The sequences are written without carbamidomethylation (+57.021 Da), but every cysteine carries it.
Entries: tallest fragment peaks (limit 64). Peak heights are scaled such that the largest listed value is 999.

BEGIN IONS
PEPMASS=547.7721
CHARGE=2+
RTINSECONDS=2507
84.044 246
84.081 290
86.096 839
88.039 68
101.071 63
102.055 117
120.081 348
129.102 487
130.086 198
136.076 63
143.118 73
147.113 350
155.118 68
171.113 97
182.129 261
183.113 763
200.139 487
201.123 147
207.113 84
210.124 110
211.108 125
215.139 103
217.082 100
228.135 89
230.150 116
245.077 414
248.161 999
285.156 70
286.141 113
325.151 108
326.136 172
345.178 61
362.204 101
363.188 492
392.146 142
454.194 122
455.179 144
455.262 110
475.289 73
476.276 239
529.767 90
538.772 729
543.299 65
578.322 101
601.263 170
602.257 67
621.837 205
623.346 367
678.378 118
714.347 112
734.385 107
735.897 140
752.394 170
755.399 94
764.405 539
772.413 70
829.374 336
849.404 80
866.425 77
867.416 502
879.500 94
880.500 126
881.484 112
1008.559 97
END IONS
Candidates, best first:
  QVDEFLN(deam)TK (99%)
Formula: C48H75N11O18 | Calculated mass: 1093.5292 Da | Precursor mass error: +0.4 ppm | Explained intensity: 70% | Source protein: Rhodanese-like domain-containing protein 4 (KIW84_045442, A0A9D5ARR1) | Position in protein: 335-343 | Precursor neutral mass: 1093.530 Da | Residues whose order the peaks leave open: Q1-V2
Fragment annotation: 84.044 = immonium E-H2O; 84.081 = immonium K-NH3; 86.096 = immonium L/I; 88.039 = immonium D; 101.071 = a1+; 102.055 = immonium E; 120.081 = immonium F; 129.102 = y1-H2O+; 130.086 = y1-NH3+; 147.113 = y1+; 200.139 = a2+; 210.124 = b2-H2O+; 211.108 = b2-NH3+; 217.082 = int. N(deam)T; 228.135 = b2+; 230.150 = y2-H2O+; 245.077 = int. DE; 248.161 = y2+; 325.151 = b3-H2O+; 326.136 = b3-NH3+; 345.178 = y3-H2O+; 363.188 = y3+; 392.146 = int. DEF; 454.194 = b4-H2O+; 455.179 = b4-NH3+; 476.276 = y4+; 538.772 = precursor-H2O++; 601.263 = b5-H2O+; 602.257 = b5-NH3+; 623.346 = y5+; 714.347 = b6-H2O+; 734.385 = y6-H2O+; 752.394 = y6+; 829.374 = b7-H2O+; 849.404 = y7-H2O+; 867.416 = y7+

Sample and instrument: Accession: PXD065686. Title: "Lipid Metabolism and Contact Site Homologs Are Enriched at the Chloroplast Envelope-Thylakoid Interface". The sample was sourced from Lathyrus oleraceus. Experimental condition: material: chloroplast membrane fraction; extract: sucrose gradient membrane fraction, in-gel tryptic digest. The sample was digested using trypsin. Which instrument? Orbitrap Eclipse.